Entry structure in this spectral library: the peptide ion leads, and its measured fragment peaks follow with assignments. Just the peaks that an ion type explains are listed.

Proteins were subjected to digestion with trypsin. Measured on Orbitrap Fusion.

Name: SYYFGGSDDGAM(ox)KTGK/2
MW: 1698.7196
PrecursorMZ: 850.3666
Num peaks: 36
147.112 5 y_1
204.133 19 y_2
223.107 88 a_2
251.102 83 b_2
283.144 32 YF-CO internal
305.181 25 y_3
311.139 14 YF internal
368.158 7 YFG internal
396.158 8 b_3-H2O
414.166 88 b_3
433.279 16 y_4
513.235 7 y_10(2+)
561.241 7 b_4
570.255 26 y_12(2+)
580.315 13 y_5
611.790 12 y_13-CH4SO(2+)
643.790 56 y_13(2+)
693.321 20 y_14-CH4SO(2+)
708.371 42 y_7
716.312 7 y_14-H2O(2+)
716.816 9 y_14-NH3(2+)
725.320 63 y_14(2+)
818.368 52 precursor-CH4SO(2+)
823.397 22 y_8
841.369 8 precursor-H2O(2+)
841.877 13 precursor-H2O(2+)+i
938.414 13 y_9
1025.458 17 y_10
1075.498 39 y_12-CH4SO
1082.478 34 y_11
1121.504 9 y_12-H2O
1139.498 100 y_12
1222.565 26 y_13-CH4SO
1268.547 10 y_13-H2O
1286.564 44 y_13
1449.633 15 y_14
Reliability: 0.99

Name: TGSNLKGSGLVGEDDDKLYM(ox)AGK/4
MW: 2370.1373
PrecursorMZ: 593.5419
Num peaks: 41
159.076 14 b_2
187.071 3 GE internal
204.134 6 y_2
275.172 6 y_3
413.730 4 y_7(2+)
422.208 6 y_4
443.262 9 SNLK internal
449.245 3 b_10-H2O(2+)
449.743 3 b_10-H2O(2+)+i
458.250 3 b_10(2+)
471.244 9 y_8(2+)
473.237 6 b_5
528.757 5 y_9(2+)
585.274 10 y_5
586.271 16 y_10(2+)
589.040 4 precursor-H2O(4+)
589.295 4 precursor-H2O(4+)+i
647.303 25 y_12-CH4SO(2+)
650.791 7 y_11(2+)
671.334 3 y_19(3+)
679.302 100 y_12(2+)
696.838 8 y_13-CH4SO(2+)
698.353 13 y_6
709.355 4 y_20(3+)
709.686 6 y_20(3+)+i
728.836 37 y_13(2+)
738.366 20 y_21(3+)
757.375 22 y_22(3+)
784.395 5 b_9-H2O
785.382 5 y_14(2+)
802.406 18 b_9
826.450 4 y_7
853.917 4 y_17-CH4SO(2+)
885.914 13 y_17(2+)
897.480 7 b_10-H2O
898.469 5 b_10-NH3
915.490 30 b_10
941.474 4 y_8
949.960 5 y_18(2+)
1171.533 4 y_10
1357.588 5 y_12
Reliability: 0.99

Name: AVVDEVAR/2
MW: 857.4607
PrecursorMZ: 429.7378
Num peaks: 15
102.055 3 imm E
143.118 89 a_2
158.092 3 y_1-NH3
171.112 44 b_2
175.119 19 y_1
187.108 3 VD-CO internal
215.102 6 VD internal
229.129 4 y_2-NH3
246.156 5 y_2
344.145 6 VDE internal
344.684 4 y_6(2+)
345.224 11 y_3
474.267 37 y_4
589.292 58 y_5
688.359 100 y_6
Reliability: 0.99

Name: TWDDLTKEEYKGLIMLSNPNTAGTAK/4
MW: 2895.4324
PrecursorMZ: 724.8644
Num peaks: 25
212.104 8 NP internal
245.132 7 IM internal
260.139 24 a_2
288.134 26 b_2
371.197 10 y_8-H2O(2+)
371.693 11 y_8-NH3(2+)
376.219 10 y_4
380.204 68 y_8(2+)
447.256 12 y_5
518.186 8 b_4
548.303 20 y_6
645.320 8 y_7-NH3
662.345 26 y_7
759.399 100 y_8
837.927 9 b_14-H2O(2+)
846.926 20 b_14(2+)
856.413 7 y_9-NH3
873.441 13 y_9
912.450 20 b_15(2+)
943.456 11 y_10-NH3
960.482 13 y_10
1003.508 7 b_17-H2O(2+)
1069.535 11 b_18(2+)
1118.497 9 b_9
1281.562 12 b_10
Reliability: 0.99